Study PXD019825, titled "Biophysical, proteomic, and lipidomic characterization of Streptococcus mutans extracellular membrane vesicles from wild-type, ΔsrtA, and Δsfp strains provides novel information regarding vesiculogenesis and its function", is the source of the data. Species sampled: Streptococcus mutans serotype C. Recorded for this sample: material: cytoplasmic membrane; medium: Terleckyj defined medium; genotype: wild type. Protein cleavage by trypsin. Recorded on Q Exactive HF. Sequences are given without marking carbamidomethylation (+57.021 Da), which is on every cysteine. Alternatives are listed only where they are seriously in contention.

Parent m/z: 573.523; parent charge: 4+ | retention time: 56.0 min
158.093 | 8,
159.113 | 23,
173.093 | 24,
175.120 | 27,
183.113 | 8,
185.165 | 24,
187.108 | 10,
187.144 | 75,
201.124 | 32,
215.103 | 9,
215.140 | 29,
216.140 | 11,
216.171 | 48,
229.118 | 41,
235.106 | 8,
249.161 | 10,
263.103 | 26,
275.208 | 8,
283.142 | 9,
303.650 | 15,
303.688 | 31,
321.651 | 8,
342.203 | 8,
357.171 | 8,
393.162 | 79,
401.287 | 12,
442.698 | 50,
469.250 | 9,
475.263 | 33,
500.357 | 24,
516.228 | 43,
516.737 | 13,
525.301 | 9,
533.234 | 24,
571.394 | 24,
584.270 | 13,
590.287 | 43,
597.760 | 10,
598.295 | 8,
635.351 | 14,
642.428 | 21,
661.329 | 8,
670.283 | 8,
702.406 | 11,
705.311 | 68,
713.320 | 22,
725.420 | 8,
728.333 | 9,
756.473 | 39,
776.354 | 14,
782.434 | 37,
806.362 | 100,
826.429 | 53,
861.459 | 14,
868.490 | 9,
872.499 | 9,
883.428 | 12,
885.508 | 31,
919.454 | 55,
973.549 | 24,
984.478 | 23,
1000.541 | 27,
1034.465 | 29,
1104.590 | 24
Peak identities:
357.171 → y6²⁺
393.162 → b6²⁺
442.698 → b7²⁺
469.250 → y4
516.228 → b8²⁺
533.234 → b4
597.760 → b9²⁺
598.295 → y5
670.283 → b5
713.320 → y6
883.428 → y8
984.478 → y9
First choice: RMMNHDVFYLTGLDEHGQK (confidence 99%)
Elemental formula: C99H151N29O30S2
Calculated mass: 2290.0623 Da
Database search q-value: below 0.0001
Probably co-isolated: FDENAAVIIR/2 at m/z 574.31, with y1 175.120, b2 263.103, y3 401.287, y4 500.357, y5 571.394, y6 642.428, y7 756.473, y9 1000.541